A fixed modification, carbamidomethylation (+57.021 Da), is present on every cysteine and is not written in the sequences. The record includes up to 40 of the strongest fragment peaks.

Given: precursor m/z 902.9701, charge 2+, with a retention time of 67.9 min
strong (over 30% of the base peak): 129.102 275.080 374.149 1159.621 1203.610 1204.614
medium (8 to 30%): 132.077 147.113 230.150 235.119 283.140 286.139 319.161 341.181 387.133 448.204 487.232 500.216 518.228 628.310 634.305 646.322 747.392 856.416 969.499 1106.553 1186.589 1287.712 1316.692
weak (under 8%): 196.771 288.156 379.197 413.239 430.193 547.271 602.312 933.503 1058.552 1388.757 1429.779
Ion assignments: {"y1 +K": 147.113, "y3 +GD": 319.161, "y4 +E": 448.204, "y5 +V": 547.271, "y6 +S": 634.305, "y7 +I": 747.392, "y11": 1159.621, "y12 +K": 1287.712, "y13 +T": 1388.757, "b3 +IGN(+0.98)": 286.139, "b5 +MT": 518.228, "b6 +K": 646.322, "b10": 1058.552, "y1-H2O": 129.102, "y4-H2O": 430.193, "b5-H2O": 500.216, "b6-H2O": 628.310, "internal PTTI": 413.239}
Rank 1: IGN(+0.98)MTKPTTIISVEGDK, probability 95%
Molecular formula: C77H133N19O28S
Precursor error: -1.8 ppm
Explained intensity: 40%
Bonds covered: 10 of 16
Protein match: Cellular retinoic acid-binding protein 1 (A0A8C4EBW9)
Taxon: Dicentrarchus labrax

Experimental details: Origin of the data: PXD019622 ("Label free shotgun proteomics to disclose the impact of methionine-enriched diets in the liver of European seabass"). Sample origin: Dicentrarchus labrax. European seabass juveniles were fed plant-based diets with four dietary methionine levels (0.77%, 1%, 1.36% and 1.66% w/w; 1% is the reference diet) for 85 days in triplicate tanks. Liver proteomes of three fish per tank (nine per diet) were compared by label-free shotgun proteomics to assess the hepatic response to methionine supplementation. The sample: material: liver; time: 85 days of feeding. Digestion of the proteins employed trypsin. The data come from Q Exactive.